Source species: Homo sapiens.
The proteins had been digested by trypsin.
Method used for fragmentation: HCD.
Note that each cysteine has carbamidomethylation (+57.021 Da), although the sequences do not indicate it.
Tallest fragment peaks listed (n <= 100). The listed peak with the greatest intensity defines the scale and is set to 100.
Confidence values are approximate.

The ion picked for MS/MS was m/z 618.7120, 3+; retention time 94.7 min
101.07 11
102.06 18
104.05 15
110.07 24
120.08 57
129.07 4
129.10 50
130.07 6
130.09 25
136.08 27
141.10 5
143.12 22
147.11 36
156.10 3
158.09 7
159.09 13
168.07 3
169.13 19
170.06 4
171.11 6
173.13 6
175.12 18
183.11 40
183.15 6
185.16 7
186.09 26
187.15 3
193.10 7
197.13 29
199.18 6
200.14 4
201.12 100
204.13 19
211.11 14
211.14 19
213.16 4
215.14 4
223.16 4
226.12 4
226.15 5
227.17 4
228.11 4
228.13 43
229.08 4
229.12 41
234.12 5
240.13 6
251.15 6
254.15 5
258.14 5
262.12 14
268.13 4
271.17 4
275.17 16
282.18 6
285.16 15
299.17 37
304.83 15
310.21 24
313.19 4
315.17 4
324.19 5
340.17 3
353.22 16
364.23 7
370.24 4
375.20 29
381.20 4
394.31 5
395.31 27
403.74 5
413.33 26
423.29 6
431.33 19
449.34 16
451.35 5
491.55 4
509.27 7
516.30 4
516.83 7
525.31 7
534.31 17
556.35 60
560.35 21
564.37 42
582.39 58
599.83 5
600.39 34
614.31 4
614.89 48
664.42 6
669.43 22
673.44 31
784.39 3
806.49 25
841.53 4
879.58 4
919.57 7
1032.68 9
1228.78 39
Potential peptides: {"EVLNAVPVLLHIPALAGK": "firm"}
Modified residues: none | Molecular formula: C87H148N22O22 | Theoretical neutral mass: 1853.1139 Da | Backbone bonds with an ion: 11 of 17 | Organism: Homo sapiens | Precursor neutral mass: 1853.114 Da | Order not fixed by the main ion series: E1-V2, L3-A5, P7-V8, P13-L15
Fragment matches:
ion	m/z
y_1	147.11
y_2	204.13
y_3	275.17
y_6	556.35
y_7	669.43
y_8	806.49
y_8++	403.74
y_9	919.57
y_10++	516.83
y_12	1228.78
y_12++	614.89
y_13++	664.42
b_2	229.12
y_1-H2O	129.10
y_1-NH3	130.09
y_3-NH3	258.14
y_4-H2O	370.24
b_2-H2O	211.11
b_3-H2O	324.19
b_5-H2O	509.27
a_1	102.06
a_2	201.12
IPA internal	282.18
NAV internal	285.16
LNA internal	299.17
PVL internal	310.21
ALAG internal	313.19
PALA internal	353.22
LLH internal	364.23
PVLL internal	423.29
PVLLH internal	560.35
PVLLHI internal	673.44
imm(H)	110.07